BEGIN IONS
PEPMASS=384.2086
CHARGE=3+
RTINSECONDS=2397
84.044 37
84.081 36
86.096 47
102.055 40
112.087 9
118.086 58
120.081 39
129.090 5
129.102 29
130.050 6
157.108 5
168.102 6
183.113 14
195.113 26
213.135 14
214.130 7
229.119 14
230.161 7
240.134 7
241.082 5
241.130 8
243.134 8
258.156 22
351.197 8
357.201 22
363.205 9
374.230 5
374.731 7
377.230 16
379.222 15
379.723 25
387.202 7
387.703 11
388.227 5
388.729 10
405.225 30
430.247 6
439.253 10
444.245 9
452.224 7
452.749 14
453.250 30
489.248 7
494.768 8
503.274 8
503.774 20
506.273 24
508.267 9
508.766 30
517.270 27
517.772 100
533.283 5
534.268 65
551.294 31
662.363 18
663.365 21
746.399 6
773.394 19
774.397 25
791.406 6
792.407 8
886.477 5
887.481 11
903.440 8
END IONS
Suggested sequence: RTFEKIEEV (secure)
Error: +0.9 ppm
Backbone bonds with an ion: 7 of 8
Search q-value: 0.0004
Source protein: DNA ligase 1 (LIG1, P18858)
Residues: 294-302
Organism: Homo sapiens
Order not shown by the fragments: R1-T2
Matched peaks: 534.268 is b(4), 118.086 is y(1), 86.096 is Imm-L/I, 102.055 is Imm-E, 120.081 is Imm-F, 84.044 is Imm-E-H2O, 84.081 is Imm-K-NH3, 405.225 is b(3), 517.270 is b(8)++, 506.273 is a(4), 258.156 is b(2), 662.363 is b(5), 377.230 is a(3), 379.222 is b(6)-H2O++, 452.749 is b(7)++, 229.119 is y(2)-H2O, 508.267 is b(8)-H2O++, 112.087 is Imm-R-NH3, 241.130 is b(2)-NH3, 230.161 is a(2), 746.399 is y(6), 388.227 is b(6)++, 886.477 is b(7)-H2O

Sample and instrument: The sample was obtained from Homo sapiens. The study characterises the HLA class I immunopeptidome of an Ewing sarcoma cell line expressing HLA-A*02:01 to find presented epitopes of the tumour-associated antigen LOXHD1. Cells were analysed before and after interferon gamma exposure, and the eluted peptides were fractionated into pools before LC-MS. Sample details: run type: fraction series; strain: SK-N-MC expressing HLA-A*02:01; material: cells; health: Ewing sarcoma; treatment: interferon gamma; dose: 100 IU/mL; time: 24 h; extract: HLA class I peptides (bb7.2 immunoprecipitation); fraction: 6. Keep in mind that nobody digested this sample with a protease before measuring it. Fragment spectra were generated by HCD and measured on Orbitrap Fusion.